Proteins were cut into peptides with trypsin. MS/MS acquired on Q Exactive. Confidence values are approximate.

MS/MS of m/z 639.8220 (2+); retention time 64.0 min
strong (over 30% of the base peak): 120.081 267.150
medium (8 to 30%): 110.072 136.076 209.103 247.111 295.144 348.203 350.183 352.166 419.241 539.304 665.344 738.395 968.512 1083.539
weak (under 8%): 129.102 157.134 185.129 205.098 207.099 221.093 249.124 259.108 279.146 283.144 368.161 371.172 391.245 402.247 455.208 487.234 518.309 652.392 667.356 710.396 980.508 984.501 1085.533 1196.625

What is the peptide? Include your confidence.
FFGYVPIHAPM, probability 0.99

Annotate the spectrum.
110.072 Imm-H | 120.081 Imm-F | 136.076 Imm-Y | 205.098 int(FG) | 209.103 int(HA) | 221.093 int(GY) | 247.111 y2 | 267.150 a2 | 295.144 b2 | 348.203 int(PIH) | 352.166 b3 | 368.161 int(FGY) | 419.241 int(PIHA) | 455.208 y4 | 665.344 y6 | 984.501 y9